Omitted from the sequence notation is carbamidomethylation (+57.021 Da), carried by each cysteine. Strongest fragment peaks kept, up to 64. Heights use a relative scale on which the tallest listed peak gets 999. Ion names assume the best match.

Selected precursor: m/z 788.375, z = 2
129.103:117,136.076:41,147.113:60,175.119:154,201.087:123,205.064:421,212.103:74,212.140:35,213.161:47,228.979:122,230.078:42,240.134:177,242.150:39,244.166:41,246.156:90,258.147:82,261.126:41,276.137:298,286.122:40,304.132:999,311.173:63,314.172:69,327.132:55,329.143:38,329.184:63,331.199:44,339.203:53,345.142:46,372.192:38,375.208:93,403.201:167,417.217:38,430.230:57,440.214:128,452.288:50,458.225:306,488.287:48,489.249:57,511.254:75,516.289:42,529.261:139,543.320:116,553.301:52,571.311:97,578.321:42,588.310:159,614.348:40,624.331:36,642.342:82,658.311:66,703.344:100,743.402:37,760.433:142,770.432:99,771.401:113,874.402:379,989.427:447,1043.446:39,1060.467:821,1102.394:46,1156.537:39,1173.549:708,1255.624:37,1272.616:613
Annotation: 175.119 [y1 +R], 246.156 [y2 +A], 588.310 [y5 +VNE], 703.344 [y6 +D], 874.402 [y8 +GN], 989.427 [y9 +N[Deamidated]], 1060.467 [y10 +A], 1173.549 [y11 +L], 1272.616 [y12 +V], 205.064 [b2 +M[Oxidation]G], 304.132 [b3 +V], 403.201 [b4 +V], 516.289 [b5 +L], 1043.446 [y10-NH3], 240.134 [b3-CH4SO], 286.122 [b3-H2O], 339.203 [b4-CH4SO], 452.288 [b5-CH4SO], 276.137 [a3], 375.208 [a4], 488.287 [a5], 201.087 [internal-EA], 213.161 [internal-VL], 230.078 [internal-ND], 329.143 [internal-NDV]
Match: M[Oxidation]GVVLAN[Deamidated]GNDVNEAR
ID confidence: 0.99
PTMs: oxidation on M1 and deamidation on N7 | Molecular formula: C63H106N20O25S | Calculated monoisotopic mass: 1574.7359 Da | Order not shown by the fragments: M1-G2, G8-N9, V11-E13

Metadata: Experimental condition: organism: Metallosphaera javensis; material: whole cells; treatment: none (host monoculture). Proteolysis was carried out with trypsin. Acquired on Orbitrap Exploris 480 with HCD.